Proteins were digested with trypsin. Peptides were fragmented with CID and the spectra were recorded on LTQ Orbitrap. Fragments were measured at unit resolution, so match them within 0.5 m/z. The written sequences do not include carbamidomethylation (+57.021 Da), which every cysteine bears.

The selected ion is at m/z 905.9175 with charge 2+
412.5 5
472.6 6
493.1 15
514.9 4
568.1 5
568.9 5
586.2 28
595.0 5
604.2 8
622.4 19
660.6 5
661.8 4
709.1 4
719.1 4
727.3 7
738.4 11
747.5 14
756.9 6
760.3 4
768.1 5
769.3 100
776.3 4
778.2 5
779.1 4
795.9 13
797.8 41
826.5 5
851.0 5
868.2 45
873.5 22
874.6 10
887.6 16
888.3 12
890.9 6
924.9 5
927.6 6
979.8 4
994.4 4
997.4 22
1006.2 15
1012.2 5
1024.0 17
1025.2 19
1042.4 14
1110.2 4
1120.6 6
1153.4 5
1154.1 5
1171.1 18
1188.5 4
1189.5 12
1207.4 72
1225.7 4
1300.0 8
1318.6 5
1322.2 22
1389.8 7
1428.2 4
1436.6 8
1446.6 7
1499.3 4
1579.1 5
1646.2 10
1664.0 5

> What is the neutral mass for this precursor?
1809.820 Da; that is (m/z − 1.00728) times 2.

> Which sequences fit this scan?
{"ESTGNDPLEVFEQAM[+15.9949]K": "99%"}

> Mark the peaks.
493.1	y(4)
622.4	y(5)
769.3	y(6)
868.2	y(7)
997.4	y(8)
1207.4	y(10)
1436.6	y(12)
747.5	y(13)++
797.8	y(14)++
604.2	b(6)
1042.4	b(10)
1189.5	b(11)
1318.6	b(12)
1446.6	b(13)
738.4	y(13)-H2O++
586.2	b(6)-H2O

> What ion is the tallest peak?
m/z 769.3 represents y(6), namely the last 6 residues (FEQAMK), charge 1+.

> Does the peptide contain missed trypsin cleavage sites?
None were missed.